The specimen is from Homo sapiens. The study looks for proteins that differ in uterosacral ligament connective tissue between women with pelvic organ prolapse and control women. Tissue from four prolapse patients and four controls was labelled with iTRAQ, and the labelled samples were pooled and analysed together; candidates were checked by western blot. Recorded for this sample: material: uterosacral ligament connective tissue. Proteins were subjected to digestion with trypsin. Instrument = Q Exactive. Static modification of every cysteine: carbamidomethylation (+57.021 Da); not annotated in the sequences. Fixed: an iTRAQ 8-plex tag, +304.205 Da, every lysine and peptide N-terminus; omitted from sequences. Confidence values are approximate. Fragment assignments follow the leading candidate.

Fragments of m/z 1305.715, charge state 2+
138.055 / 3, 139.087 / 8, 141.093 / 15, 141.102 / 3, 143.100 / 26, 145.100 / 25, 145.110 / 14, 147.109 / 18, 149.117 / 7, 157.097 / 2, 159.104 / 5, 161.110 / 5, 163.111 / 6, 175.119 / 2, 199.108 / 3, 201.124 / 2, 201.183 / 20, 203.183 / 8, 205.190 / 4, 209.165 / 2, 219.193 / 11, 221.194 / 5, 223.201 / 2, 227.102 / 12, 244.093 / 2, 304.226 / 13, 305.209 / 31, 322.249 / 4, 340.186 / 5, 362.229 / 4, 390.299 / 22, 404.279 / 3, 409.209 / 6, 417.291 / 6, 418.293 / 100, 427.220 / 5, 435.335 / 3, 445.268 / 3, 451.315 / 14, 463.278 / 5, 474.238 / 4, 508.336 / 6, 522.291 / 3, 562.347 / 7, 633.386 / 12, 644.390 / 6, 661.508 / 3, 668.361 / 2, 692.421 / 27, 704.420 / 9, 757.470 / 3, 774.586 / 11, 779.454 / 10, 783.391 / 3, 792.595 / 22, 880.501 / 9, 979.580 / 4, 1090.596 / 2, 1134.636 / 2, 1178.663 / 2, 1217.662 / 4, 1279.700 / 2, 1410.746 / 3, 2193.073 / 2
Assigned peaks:
cleaved tag 305.209
PEI internal 340.186
a1 390.299
b1 418.293
y1 451.315
y2 508.336
b3 644.390
PEISIQ internal 668.361
y4 692.421
b4 757.470
y5 779.454
y6 880.501
y7 979.580
y8-NH3 1090.596
y9 1178.663
y10 1279.700
y11 1410.746
Rank 1: IPEISIQDMTAQVTSPSGK
Chance of being right: 0.99
Modified residues: only the fixed ones
Cleavages seen: 12 of 18
Source protein: Filamin-A (FLNA, P21333)
Precursor neutral mass: 2609.415 Da
Residues whose order the peaks leave open: P2-E3, S5-D8, A11-Q12, P16-S17